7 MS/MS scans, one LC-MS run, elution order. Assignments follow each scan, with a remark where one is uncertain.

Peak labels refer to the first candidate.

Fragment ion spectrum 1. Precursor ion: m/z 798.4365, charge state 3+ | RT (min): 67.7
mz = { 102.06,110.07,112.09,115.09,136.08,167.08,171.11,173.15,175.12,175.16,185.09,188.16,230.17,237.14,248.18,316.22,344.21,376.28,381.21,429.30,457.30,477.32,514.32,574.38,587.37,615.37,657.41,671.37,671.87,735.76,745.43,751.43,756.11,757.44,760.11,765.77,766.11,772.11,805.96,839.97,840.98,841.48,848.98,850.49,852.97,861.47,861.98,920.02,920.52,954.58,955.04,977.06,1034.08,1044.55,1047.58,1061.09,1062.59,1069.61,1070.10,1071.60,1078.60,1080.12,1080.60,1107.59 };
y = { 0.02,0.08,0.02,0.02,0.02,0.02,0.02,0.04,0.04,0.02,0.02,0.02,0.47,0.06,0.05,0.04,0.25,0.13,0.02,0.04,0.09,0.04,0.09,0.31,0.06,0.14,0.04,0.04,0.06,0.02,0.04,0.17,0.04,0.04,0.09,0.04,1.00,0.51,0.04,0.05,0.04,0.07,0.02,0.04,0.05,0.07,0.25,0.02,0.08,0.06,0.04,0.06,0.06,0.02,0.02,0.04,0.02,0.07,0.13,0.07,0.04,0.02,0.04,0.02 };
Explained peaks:
mz,ion
376.28,y1
477.32,y2
574.38,y3
344.21,b1
457.30,b2
514.32,b3
615.37,b4
671.37,b11++
657.41,y4-H3PO4
954.58,y7-H3PO4
840.98,y14-H3PO4++
920.02,y16-H3PO4++
861.47,b15-H3PO4++
316.22,a1
429.30,a2
587.37,a4
765.77,parent-H3PO4+++
112.09,imm R-NH3
230.17,intact tag
671.87,b11++ isotope
841.48,y14-H3PO4++ isotope
Assignment: (tmt)-NLGTPTSSTPRPSIT(ph)PTK(tmt)
Est. probability: 90%
Lower-ranked matches: (tmt)-NLGTPTSSTPRPS(ph)ITPTK(tmt) (5%)
These differ only in where the modification sits.
Mods: a TMT 6/10/11-plex tag on the N-terminus, phosphorylation on T15 and a TMT 6/10/11-plex tag on K18
Precursor mass error: +4.5 ppm
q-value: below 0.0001
Neutral mass: 2392.288 Da

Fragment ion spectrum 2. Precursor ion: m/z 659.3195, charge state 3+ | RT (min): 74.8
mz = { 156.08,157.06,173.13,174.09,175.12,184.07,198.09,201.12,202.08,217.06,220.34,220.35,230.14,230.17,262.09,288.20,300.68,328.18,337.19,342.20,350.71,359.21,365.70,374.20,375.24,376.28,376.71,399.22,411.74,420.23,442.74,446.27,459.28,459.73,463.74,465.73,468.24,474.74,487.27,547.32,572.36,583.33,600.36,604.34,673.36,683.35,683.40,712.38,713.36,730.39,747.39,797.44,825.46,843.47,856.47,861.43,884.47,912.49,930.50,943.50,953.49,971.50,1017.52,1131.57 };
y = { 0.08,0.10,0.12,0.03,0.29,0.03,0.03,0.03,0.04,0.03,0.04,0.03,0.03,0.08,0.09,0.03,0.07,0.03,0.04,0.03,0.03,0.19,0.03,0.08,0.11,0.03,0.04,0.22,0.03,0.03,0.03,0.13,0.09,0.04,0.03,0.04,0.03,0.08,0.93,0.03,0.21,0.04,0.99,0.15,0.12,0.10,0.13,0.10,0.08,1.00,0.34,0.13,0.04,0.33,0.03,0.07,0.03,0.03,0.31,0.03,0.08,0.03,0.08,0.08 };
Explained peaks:
mz,ion
175.12,y1
288.20,y2
375.24,y3
446.27,y4
547.32,y5
604.34,y6
359.21,b1
487.27,b2
600.36,b3
747.39,b4
861.43,b5
673.36,y7-H3PO4
337.19,y7-H3PO4++
730.39,y8-H3PO4
365.70,y8-H3PO4++
843.47,y9-H3PO4
930.50,y10-H3PO4
583.33,b3-NH3
683.40,b4-CH4SO
797.44,b5-CH4SO
884.47,b6-CH4SO
971.50,b7-CH4SO
459.28,a2
572.36,a3
173.13,internal SL-CO
174.09,internal NS-CO
184.07,internal NS-H2O
201.12,internal SL
202.08,internal NS
262.09,internal M(ox)N
230.17,intact tag
Assignment: (tmt)-EQLM(ox)NSSLGS(ph)GTASLR
Est. probability: 99%
Lower-ranked matches: nothing close
Mods: a TMT 6/10/11-plex tag on the N-terminus, oxidation on M4 and phosphorylation on S10
Precursor mass error: +4.2 ppm
Neutral mass: 1974.937 Da

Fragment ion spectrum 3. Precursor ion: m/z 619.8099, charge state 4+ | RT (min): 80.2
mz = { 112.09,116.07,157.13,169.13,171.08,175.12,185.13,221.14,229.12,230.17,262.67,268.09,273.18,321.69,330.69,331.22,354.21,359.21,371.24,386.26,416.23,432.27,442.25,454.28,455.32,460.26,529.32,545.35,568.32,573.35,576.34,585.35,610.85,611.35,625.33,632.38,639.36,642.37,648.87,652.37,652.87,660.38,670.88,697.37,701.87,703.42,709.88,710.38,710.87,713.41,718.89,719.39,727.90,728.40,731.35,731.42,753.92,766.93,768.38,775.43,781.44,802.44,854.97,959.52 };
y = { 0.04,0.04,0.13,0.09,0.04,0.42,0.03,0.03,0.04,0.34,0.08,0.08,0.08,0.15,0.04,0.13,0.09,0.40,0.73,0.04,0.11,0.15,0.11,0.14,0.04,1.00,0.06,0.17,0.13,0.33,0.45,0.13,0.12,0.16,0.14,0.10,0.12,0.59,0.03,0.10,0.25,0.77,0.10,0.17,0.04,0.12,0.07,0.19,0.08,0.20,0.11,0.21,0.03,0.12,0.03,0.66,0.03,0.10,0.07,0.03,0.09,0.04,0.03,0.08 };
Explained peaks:
mz,ion
175.12,y1
371.24,y3
625.33,y8++
359.21,b1
460.26,b2
573.35,b3
660.38,b4
731.42,b5
959.52,b7
354.21,y3-NH3
454.28,y4-H3PO4
568.32,y5-H3PO4
576.34,y8-H3PO4++
442.25,b2-H2O
642.37,b4-H2O
713.41,b5-H2O
331.22,a1
432.27,a2
545.35,a3
632.38,a4
703.42,a5
157.13,internal AI-CO
185.13,internal AI
229.12,internal ID
455.32,internal PK(tmt)
112.09,imm R-NH3
230.17,intact tag
Assignment: (tmt)-ETISAIDTS(ph)PK(tmt)ENT(ph)PVR
Est. probability: 85%
Lower-ranked matches: (tmt)-ETISAIDT(ph)SPK(tmt)ENT(ph)PVR (10%)
These differ only in where the modification sits.
Mods: a TMT 6/10/11-plex tag on the N-terminus, phosphorylation on S9, a TMT 6/10/11-plex tag on K11 and phosphorylation on T14
Precursor mass error: +1.6 ppm
Neutral mass: 2475.210 Da

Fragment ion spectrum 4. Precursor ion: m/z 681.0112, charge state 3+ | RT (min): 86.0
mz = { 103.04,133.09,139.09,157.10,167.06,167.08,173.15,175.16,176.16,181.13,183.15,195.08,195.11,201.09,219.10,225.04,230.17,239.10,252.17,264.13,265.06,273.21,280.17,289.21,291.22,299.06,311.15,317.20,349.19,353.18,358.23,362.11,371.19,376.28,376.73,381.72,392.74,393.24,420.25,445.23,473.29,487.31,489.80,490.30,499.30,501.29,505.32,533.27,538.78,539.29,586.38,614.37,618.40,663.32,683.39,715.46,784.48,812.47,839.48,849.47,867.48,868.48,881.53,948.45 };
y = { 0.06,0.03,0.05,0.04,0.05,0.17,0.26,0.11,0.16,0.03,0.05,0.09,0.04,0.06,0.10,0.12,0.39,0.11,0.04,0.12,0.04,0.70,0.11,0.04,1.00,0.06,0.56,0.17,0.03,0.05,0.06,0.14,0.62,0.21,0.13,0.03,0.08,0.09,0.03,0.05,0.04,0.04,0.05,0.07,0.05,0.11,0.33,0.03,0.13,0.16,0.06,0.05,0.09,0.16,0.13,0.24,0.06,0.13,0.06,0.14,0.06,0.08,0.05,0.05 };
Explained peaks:
mz,ion
376.28,y1
505.32,y2
618.40,y3
715.46,y4
358.23,y4++
538.78,y7++
317.20,b1
501.29,b3
614.37,b4
487.31,y2-H2O
784.48,y5-H3PO4
392.74,y5-H3PO4++
881.53,y6-H3PO4
489.80,y7-H3PO4++
683.39,b5-H3PO4
867.48,b7-H3PO4
289.21,a1
473.29,a3
586.38,a4
362.11,internal PPS(ph)
230.17,intact tag
490.30,y7-H3PO4++ isotope
539.29,y7++ isotope
Assignment: (tmt)-SPSLS(ph)PSPPS(ph)PIEK(tmt)
Est. probability: 80%
Lower-ranked matches: (tmt)-SPSLSPS(ph)PPS(ph)PIEK(tmt) (15%)
These differ only in where the modification sits.
Neutral mass: 2040.012 Da

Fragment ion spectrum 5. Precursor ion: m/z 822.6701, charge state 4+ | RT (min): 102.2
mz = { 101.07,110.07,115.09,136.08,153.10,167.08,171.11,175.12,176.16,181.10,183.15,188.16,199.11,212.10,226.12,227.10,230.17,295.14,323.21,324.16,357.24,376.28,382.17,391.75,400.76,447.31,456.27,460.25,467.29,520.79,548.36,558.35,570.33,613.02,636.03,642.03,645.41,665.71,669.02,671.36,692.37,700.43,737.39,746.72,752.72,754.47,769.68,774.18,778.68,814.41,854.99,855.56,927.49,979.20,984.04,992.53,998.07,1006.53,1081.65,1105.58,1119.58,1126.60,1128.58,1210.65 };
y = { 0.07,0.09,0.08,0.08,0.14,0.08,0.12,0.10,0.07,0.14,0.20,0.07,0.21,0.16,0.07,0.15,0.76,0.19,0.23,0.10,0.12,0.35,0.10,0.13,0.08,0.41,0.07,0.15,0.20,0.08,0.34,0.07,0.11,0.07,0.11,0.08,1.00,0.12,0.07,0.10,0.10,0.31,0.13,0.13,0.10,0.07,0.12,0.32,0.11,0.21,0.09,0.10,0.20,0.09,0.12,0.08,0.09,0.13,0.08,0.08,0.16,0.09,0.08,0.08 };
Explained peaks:
mz,ion
376.28,y1
447.31,y2
548.36,y3
645.41,y4
323.21,y4++
855.56,y6
1081.65,y8
357.24,b3-H3PO4++
400.76,b4-H3PO4++
324.16,internal PEP
230.17,intact tag
Assignment: (tmt)-K(tmt)GS(ph)SEES(ph)VDEDRGLVPEPLPTAK(tmt)
Est. probability: 70%
Lower-ranked matches: (tmt)-K(tmt)GSS(ph)EES(ph)VDEDRGLVPEPLPTAK(tmt) (10%); (tmt)-K(tmt)GS(ph)S(ph)EESVDEDRGLVPEPLPTAK(tmt) (10%)
These differ only in where the modification sits.
Neutral mass: 3286.651 Da

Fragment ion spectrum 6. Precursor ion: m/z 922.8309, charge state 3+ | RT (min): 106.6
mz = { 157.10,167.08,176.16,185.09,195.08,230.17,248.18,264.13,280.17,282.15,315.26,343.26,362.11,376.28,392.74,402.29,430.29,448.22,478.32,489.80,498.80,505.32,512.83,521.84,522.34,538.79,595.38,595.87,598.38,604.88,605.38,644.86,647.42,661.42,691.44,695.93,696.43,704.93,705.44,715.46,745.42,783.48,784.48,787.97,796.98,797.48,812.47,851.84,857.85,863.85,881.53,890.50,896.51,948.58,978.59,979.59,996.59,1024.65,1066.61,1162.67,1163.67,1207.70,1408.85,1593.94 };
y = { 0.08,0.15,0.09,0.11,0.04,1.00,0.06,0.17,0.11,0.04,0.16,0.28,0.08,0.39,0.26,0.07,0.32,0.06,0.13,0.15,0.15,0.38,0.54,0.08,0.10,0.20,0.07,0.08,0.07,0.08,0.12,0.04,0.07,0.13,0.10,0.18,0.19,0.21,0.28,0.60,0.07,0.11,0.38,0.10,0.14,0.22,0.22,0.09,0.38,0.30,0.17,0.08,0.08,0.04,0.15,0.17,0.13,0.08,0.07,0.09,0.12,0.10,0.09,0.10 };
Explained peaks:
mz,ion
376.28,y1
505.32,y2
715.46,y4
538.79,y7++
343.26,b1
430.29,b2
598.38,b4
478.32,b5++
784.48,y5-H3PO4
392.74,y5-H3PO4++
881.53,y6-H3PO4
978.59,y7-H3PO4
489.80,y7-H3PO4++
1162.67,y9-H3PO4
1024.65,b6-H3PO4
512.83,b6-H3PO4++
604.88,b8-H3PO4++
644.86,b8-H2O++
661.42,b9-H3PO4++
1408.85,b10-H3PO4
704.93,b10-H3PO4++
796.98,b12-H3PO4++
315.26,a1
402.29,a2
157.10,internal SP-CO
167.08,internal SP-H2O
185.09,internal SP
264.13,internal PSP-H2O
282.15,internal PSP
362.11,internal PPS(ph)
230.17,intact tag
605.38,b8-H3PO4++ isotope
705.44,b10-H3PO4++ isotope
797.48,b12-H3PO4++ isotope
979.59,y7-H3PO4 isotope
1163.67,y9-H3PO4 isotope
Assignment: (tmt)-LSPAK(tmt)S(ph)PSLSPSPPS(ph)PIEK(tmt)
Est. probability: 90%
Lower-ranked matches: (tmt)-LSPAK(tmt)SPS(ph)LSPSPPS(ph)PIEK(tmt) (10%)
These differ only in where the modification sits.
Mods: a TMT 6/10/11-plex tag on the N-terminus, a TMT 6/10/11-plex tag on K5, phosphorylation on S6, phosphorylation on S15 and a TMT 6/10/11-plex tag on K19
Precursor mass error: +3.0 ppm
Neutral mass: 2765.471 Da

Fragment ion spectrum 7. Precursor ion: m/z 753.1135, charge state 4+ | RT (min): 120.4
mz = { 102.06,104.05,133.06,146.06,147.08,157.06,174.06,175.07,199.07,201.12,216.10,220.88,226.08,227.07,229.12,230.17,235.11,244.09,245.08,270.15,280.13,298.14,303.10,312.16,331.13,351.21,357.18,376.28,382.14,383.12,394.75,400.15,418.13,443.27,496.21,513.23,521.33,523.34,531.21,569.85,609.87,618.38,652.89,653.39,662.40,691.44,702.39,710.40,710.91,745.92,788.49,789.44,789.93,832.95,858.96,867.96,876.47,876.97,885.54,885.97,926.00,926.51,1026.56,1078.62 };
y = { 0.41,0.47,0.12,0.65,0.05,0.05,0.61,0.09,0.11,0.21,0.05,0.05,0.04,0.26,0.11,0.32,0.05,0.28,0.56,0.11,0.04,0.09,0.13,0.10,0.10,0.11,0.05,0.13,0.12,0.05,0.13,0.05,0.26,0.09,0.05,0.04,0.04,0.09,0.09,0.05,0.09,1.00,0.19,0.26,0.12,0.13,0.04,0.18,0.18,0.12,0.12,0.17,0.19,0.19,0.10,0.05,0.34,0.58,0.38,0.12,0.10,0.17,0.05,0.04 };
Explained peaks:
mz,ion
376.28,y1
523.34,y2
691.44,y4
788.49,y5
394.75,y5++
885.54,y6
443.27,y6++
521.33,y7++
569.85,y8++
618.38,y9++
174.06,b1
303.10,b2
418.13,b3
531.21,b4
609.87,y9-NH3++
652.89,y10-H3PO4++
710.40,y11-H3PO4++
745.92,y12-H3PO4++
789.44,y13-H3PO4++
832.95,y14-H3PO4++
876.47,y15-H3PO4++
926.00,y16-H3PO4++
146.06,a1
147.08,internal SS-CO
157.06,internal SS-H2O
175.07,internal SS
201.12,internal SL
216.10,internal QS
227.07,internal ED-H2O
229.12,internal DI
244.09,internal DQ
245.08,internal ED
331.13,internal DQS
351.21,internal PPR
357.18,internal IDQ
102.06,imm E
104.05,imm M
230.17,intact tag
653.39,y10-H3PO4++ isotope
710.91,y11-H3PO4++ isotope
789.93,y13-H3PO4++ isotope
876.97,y15-H3PO4++ isotope
926.51,y16-H3PO4++ isotope
Assignment: (ac)-MEDIDQSSLVSSSADS(ph)PPRPPPAFK(tmt)
Est. probability: 99%
Lower-ranked matches: nothing close
Mods: acetylation on the N-terminus, phosphorylation on S16 and a TMT 6/10/11-plex tag on K25
Precursor mass error: +6.9 ppm
Neutral mass: 3008.425 Da

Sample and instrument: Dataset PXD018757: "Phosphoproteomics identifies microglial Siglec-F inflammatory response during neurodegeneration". Derived from Mus musculus. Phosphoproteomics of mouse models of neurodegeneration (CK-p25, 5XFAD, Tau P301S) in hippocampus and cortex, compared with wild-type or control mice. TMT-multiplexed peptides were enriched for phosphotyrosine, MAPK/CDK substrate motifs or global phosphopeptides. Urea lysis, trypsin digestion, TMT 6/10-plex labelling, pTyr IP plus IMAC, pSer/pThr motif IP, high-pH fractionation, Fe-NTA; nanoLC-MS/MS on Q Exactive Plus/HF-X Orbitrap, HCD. Sample conditions: method: TMT labelled, phosphopeptide enrichment, LC-MS/MS. The peptides result from digestion with trypsin. The method of fragmentation was HCD.